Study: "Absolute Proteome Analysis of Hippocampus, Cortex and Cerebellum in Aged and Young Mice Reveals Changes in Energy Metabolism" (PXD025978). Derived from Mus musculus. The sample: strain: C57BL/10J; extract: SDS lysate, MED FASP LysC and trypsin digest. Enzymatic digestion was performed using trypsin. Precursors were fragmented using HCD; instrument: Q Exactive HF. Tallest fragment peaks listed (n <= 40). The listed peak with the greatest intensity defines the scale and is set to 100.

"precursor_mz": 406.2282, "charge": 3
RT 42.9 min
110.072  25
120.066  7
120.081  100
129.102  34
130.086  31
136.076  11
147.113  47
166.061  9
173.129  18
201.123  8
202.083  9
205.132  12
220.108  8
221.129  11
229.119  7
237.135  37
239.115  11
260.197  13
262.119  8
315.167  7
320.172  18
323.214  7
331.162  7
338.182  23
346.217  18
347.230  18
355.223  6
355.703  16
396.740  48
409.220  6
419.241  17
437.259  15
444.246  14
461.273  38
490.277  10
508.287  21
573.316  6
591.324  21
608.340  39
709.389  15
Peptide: VHTVATFNSIK (99%)
Molecular formula: C55H89N15O16; Precursor mass error: +1.3 ppm; Intensity explained: 76%; Bond coverage: 8 of 10; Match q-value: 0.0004; Protein match: Spectrin alpha chain, non-erythrocytic 1 (Sptan1, P16546); Protein's organism: Mus musculus
Matched peaks: imm. H 110.072, imm. F 120.081, y1-H2O 129.102, y1-NH3 130.086, y1 147.113, internal-TV-CO 173.129, internal-TV 201.123, internal-NS 202.083, b2 237.135, internal-HT 239.115, y2 260.197, internal-FN 262.119, internal-NSI 315.167, b3-H2O 320.172, b3 338.182, y3 347.230, internal-HTVA 409.220, b4-H2O 419.241, y4-NH3 444.246, y4 461.273, b5-H2O 490.277, b5 508.287, b6-H2O 591.324, y5 608.340, y6 709.389